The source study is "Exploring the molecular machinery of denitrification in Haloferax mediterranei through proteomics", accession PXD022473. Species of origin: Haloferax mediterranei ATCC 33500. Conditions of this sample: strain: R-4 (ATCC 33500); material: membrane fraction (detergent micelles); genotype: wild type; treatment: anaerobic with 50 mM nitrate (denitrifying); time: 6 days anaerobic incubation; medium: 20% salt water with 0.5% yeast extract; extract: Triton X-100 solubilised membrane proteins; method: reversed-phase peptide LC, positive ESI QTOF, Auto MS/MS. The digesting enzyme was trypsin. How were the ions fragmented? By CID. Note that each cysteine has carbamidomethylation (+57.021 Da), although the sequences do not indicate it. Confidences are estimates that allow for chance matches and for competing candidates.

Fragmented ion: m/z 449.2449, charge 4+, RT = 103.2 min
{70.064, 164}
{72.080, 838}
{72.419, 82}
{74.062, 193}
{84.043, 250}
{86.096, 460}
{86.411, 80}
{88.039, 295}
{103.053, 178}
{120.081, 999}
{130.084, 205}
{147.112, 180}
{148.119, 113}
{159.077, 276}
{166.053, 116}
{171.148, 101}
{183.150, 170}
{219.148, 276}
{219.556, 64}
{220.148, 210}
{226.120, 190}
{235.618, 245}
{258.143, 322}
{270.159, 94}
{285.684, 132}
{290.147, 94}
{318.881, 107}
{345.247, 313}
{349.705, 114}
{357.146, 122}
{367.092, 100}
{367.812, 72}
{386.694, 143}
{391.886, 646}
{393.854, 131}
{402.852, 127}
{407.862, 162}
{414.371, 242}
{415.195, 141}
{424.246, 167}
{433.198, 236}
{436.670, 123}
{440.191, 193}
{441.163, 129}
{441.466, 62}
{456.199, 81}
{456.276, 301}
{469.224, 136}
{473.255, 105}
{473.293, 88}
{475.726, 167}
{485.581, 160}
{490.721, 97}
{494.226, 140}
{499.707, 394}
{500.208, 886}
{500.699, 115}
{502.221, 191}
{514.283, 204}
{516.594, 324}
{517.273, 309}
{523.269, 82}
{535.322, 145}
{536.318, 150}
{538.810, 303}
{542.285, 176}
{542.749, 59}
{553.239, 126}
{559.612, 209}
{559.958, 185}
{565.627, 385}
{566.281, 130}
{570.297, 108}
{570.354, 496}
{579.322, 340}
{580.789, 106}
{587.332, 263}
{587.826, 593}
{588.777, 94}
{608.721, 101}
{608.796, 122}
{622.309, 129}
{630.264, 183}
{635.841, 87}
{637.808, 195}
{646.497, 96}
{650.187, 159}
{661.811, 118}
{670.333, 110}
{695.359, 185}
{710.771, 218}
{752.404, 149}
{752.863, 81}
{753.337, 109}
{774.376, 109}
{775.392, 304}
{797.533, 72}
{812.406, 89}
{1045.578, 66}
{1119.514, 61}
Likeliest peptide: VFGTTDPLEIIPQVVK plus a potassium ion in place of a proton (+37.956 Da), site not determined (about even, 40%)
Ions assigned: y1 147.112 | y3 345.247 | y5 570.354 | y5^2 285.684 | y9^2 538.810 | y10^2 587.332 | y12^2 695.359 | y1-NH3 130.084 | y4-NH3 456.276 | y8-H2O^2 473.255 | y11-H2O^2 635.841 | a2 219.148 | imm(P) 70.064 | imm(V) 72.080 | imm(Q-NH3) 84.043 | imm(L/I) 86.096 | imm(D) 88.039 | imm(F) 120.081